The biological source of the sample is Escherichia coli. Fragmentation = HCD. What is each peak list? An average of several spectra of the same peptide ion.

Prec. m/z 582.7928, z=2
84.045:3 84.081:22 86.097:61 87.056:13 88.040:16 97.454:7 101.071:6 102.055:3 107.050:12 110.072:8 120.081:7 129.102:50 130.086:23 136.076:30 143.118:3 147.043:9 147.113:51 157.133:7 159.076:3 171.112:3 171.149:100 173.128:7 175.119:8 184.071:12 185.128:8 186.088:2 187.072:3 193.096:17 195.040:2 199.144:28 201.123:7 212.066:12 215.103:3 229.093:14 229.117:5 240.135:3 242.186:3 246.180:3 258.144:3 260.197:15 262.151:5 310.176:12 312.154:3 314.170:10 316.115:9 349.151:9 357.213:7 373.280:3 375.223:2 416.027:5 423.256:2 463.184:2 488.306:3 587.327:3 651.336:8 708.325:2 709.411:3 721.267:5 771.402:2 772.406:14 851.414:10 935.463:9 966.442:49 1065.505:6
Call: VVDAEFEEVK (0.99)
Formula: C52H81N11O19; Calculated monoisotopic mass: 1163.5710 Da; Backbone bonds with an ion: 7 of 9; Protein match: Chaperone protein DnaK (dnaK, P0A6Y8); Position in protein: 626-635
Interpreted peaks:
ion	m/z
y1	147.113
y2	246.180
y3	375.223
y5	651.336
y7	851.414
y8	966.442
y9	1065.505
b2	199.144
b3	314.170
y1-H2O	129.102
y1-NH3	130.086
y3-H2O	357.213
a2	171.149
int. DAE	316.115
int. DAEF	463.184
immonium E-H2O	84.045
immonium K-NH3	84.081
immonium D	88.040
immonium E	102.055
immonium F	120.081